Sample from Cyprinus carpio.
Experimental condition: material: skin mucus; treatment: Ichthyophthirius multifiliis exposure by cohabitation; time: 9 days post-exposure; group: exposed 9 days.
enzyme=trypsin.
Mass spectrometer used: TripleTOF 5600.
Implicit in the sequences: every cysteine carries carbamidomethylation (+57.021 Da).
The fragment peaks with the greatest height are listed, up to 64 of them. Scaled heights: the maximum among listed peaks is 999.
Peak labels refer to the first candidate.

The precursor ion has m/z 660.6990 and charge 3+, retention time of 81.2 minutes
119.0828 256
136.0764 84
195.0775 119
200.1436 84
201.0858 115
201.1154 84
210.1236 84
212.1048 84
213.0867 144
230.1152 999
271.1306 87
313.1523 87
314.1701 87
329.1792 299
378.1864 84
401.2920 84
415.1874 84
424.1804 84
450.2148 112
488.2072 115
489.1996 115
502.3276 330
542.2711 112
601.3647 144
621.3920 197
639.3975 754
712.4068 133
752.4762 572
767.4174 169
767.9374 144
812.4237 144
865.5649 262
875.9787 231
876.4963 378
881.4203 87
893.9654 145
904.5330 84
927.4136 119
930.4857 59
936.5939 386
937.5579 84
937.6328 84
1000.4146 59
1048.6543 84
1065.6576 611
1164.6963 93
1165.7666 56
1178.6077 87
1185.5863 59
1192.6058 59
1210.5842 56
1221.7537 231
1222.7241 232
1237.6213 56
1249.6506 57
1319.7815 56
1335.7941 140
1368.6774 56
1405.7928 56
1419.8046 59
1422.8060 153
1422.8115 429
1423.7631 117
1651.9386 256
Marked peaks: 401.2920 -> y3 | 502.3276 -> y4 | 639.3975 -> y5 | 752.4762 -> y6 | 865.5649 -> y7 | 936.5939 -> y8 | 1065.6576 -> y9 | 1164.6963 -> y10 | 1221.7537 -> y11 | 1335.7941 -> y12 | 1422.8060 -> y13 | 1651.9386 -> y15 | 875.9787 -> y16++ | 230.1152 -> b2 | 329.1792 -> b3 | 621.3920 -> y5-H2O | 1405.7928 -> y13-NH3 | 767.4174 -> y14-NH3++ | 212.1048 -> b2-H2O | 213.0867 -> b2-NH3 | 1210.5842 -> b12-H2O | 201.0858 -> internal EA | 314.1701 -> internal EAL
Best match: TQVTQSNGVEALIHTILR (secure)
Molecular formula: C85H146N26O28 | Monoisotopic mass: 1979.0800 Da | Share of listed intensity explained: 57% | Backbone bonds with an ion: 13 of 17 | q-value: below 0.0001 | Observed mass: 1979.075 Da